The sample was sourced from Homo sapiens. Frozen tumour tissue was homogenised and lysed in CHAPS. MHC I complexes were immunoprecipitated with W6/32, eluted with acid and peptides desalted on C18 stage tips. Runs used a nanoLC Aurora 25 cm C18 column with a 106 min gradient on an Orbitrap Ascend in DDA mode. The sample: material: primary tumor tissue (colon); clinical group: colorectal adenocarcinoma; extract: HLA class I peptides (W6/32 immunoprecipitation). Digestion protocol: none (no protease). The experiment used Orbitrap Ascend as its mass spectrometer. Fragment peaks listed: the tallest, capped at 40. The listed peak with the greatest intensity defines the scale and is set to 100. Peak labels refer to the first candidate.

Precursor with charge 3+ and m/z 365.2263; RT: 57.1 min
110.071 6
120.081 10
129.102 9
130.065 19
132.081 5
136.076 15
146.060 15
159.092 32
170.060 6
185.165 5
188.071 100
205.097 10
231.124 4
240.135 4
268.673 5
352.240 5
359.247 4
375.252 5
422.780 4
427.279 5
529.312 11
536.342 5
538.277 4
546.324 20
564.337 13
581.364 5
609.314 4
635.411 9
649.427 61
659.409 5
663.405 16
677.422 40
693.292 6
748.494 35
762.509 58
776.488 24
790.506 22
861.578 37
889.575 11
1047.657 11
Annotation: {"y1 +W": 205.097, "b4": 427.279, "b5 +H": 564.337, "b6 +I": 677.422, "b7 +L": 790.506, "b8 +V": 889.575, "b5-H2O": 546.324, "b6-H2O": 659.409, "a5": 536.342, "a6": 649.427, "a7": 762.509, "a8": 861.578, "immonium H": 110.071, "immonium W": 159.092}
Putative IDs:
#1 AARKHILVW (prob. 99%)
Modifications: none
Chemical formula: C52H84N16O10
Monoisotopic mass: 1092.6556 Da
Explained intensity: 49%
Species: Homo sapiens
Order not fixed by the main ion series: A1-K4